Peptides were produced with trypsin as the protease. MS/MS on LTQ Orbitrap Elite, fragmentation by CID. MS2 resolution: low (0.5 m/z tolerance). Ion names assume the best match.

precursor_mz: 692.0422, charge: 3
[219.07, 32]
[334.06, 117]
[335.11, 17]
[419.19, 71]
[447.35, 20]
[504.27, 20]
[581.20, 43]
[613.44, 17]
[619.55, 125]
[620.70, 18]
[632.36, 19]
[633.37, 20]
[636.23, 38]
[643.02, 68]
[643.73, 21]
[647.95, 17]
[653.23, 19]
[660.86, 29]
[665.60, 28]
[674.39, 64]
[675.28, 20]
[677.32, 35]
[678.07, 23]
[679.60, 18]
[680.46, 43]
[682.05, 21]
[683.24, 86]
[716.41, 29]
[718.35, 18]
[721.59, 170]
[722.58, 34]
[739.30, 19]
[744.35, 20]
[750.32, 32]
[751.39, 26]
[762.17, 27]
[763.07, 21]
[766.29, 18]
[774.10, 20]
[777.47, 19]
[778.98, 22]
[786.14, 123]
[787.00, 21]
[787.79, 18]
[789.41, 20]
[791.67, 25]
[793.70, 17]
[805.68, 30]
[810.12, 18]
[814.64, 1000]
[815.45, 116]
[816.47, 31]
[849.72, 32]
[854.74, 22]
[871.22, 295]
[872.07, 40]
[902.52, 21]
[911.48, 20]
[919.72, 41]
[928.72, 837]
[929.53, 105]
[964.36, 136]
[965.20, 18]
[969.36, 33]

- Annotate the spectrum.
  219.07 [b2], 334.06 [b3], 447.35 [b4], 504.27 [b5], 619.55 [y17(3+)], 636.23 [y11(2+)], 721.59 [y13(2+)], 750.32 [y6], 786.14 [y14(2+)], 814.64 [y15(2+)], 871.22 [y16(2+)], 928.72 [y17(2+)], 964.36 [b18(2+) or y18(2+)]

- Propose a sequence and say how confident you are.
  FADIGEGLHEGVVAQIYKK (0.99)